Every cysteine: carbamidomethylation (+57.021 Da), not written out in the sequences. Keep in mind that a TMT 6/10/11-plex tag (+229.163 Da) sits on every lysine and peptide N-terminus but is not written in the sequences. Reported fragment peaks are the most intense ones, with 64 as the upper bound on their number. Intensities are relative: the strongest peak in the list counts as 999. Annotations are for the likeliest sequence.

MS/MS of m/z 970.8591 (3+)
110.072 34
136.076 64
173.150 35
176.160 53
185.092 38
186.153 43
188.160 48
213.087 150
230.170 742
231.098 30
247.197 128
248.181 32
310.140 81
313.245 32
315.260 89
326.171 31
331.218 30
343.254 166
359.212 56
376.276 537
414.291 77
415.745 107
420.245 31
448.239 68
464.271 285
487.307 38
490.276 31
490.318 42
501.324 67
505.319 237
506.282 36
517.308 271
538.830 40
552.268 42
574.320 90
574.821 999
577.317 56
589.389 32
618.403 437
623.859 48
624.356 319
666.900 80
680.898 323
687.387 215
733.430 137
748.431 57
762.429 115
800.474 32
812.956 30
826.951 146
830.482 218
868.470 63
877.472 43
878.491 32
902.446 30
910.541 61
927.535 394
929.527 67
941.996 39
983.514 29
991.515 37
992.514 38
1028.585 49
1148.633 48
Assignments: {"376.28": "y1", "505.32": "y2", "618.40": "y3", "733.43": "y4", "830.48": "y5", "415.75": "y5++", "927.54": "y6", "464.27": "y6++", "1028.59": "y7", "448.24": "b1", "517.31": "b4++", "1148.63": "b5", "574.82": "b5++", "624.36": "b6++", "680.90": "b7++", "762.43": "b8++", "826.95": "b9++", "877.47": "b10++", "942.00": "b11++", "992.51": "b12++", "487.31": "y2-H2O", "506.28": "y7-NH3++", "868.47": "b10-H2O++", "983.51": "b12-H2O++", "420.25": "a1", "185.09": "PD-CO internal", "213.09": "PD internal", "231.10": "ET internal", "310.14": "PPD internal", "326.17": "PDL internal", "552.27": "PPDLE internal", "687.39": "KDDV internal", "136.08": "imm Y", "230.17": "cleaved tag"}
Suggested sequence: W(+31.99)LKDDVLYETETPPDLEK
Reliability: very likely, 90%
Chemical formula: C124[13C]12H211N24[15N]3O42 | Bond coverage: 15 of 17 | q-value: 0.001 | Precursor neutral mass: 2909.555 Da

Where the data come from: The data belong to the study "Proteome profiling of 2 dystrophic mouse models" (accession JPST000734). Sample from Mus musculus. Muscle cryosections lysed in SDS, filter-aided digestion with trypsin, TMT10plex labelling, IPG-IEF pH 3.7-4.9 peptide fractionation; nanoLC C18 with DMSO/formic acid gradient, Q Exactive data-dependent top-5 HCD. The sample: strain: C57BL/6 background; material: tibialis anterior muscle; health: mixed: healthy and Duchenne muscular dystrophy models; time: 80 weeks of age; multiplexed genotypes: wild type, mdx, mdx52 (3 mice each); fraction: IEF fraction 29. The protease here was trypsin. Instrument used: Q Exactive. Fragmentation used: HCD.